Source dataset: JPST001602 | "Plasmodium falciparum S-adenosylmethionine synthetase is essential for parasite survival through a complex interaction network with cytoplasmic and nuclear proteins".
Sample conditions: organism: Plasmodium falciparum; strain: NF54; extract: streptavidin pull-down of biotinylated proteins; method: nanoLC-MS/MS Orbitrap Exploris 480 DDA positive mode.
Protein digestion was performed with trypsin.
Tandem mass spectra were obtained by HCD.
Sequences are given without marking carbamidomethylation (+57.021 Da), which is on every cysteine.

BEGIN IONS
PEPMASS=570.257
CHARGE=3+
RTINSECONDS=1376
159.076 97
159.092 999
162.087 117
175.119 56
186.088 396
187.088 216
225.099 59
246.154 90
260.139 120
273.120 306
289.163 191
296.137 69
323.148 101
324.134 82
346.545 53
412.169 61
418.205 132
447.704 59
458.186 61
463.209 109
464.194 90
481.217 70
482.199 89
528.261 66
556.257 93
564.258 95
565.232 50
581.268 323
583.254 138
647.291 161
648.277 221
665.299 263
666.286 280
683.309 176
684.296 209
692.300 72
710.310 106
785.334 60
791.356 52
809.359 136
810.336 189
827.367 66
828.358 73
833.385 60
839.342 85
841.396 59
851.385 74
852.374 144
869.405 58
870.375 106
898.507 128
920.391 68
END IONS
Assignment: GDFHVLSNEEYENR
Probability: 99%
Alternative assignments: -
Molecular formula: C73H105N21O27; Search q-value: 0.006; Precursor neutral mass: 1707.749 Da
Annotated peaks:
| m/z | ion |
|---|---|
| 175.119 | y1 |
| 289.163 | y2 |
| 418.205 | y3 |
| 528.261 | a5 |
| 556.257 | b5 |
| 564.258 | precursor-H2O^3+ |
| 581.268 | y4 |
| 692.300 | y5-H2O |
| 710.310 | y5 |
| 839.342 | y6 |